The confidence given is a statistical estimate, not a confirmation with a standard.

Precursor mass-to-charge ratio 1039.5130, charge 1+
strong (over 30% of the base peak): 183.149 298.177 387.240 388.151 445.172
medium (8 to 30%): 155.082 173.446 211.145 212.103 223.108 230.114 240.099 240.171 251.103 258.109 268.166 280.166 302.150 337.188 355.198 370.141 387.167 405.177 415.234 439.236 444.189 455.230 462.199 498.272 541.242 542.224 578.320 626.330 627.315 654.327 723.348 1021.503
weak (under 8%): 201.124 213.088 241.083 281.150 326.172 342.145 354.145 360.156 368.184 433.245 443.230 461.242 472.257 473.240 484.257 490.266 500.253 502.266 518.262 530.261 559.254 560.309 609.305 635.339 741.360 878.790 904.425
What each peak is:
* 230.114 = a(2)
* 258.109 = b(2)
* 268.166 = int GPI
* 280.166 = int PIS-H2O
* 281.150 = y(2)
* 298.177 = int PIS
* 302.150 = int FGP
* 355.198 = int GPIS
* 368.184 = y(3)
* 405.177 = b(3)
* 415.234 = int FGPI
* 444.189 = b(4)-H2O
* 445.172 = b(4)-NH3
* 461.242 = int PISY
* 462.199 = b(4)
* 541.242 = b(5)-H2O
* 542.224 = b(5)-NH3
* 559.254 = b(5)
* 560.309 = y(5)-H2O
* 578.320 = y(5)
* 635.339 = y(6)
* 654.327 = b(6)-H2O
* 741.360 = b(7)-H2O
* 904.425 = b(8)-H2O
* 1021.503 = prec-H2O
Possible sequences:
#1 QEFGPISYV (99%)
Elemental formula: C49H70N10O15 | Calculated monoisotopic mass: 1038.5022 Da | Share of listed intensity explained: 41% | Bond coverage: 6 of 8 | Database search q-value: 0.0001 | Protein: Heterogeneous nuclear ribonucleoprotein L (HNRNPL, P14866) | Order taken from the database: Q1-E2, Y8-V9

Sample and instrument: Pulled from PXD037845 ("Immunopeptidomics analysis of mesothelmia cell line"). Material from Homo sapiens was analysed. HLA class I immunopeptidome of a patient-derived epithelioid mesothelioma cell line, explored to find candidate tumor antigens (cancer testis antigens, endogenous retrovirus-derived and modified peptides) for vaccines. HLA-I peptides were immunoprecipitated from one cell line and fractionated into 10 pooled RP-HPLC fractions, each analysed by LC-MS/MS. No digest: the peptides were measured without adding a protease. Measurements were performed with Orbitrap Fusion as the instrument.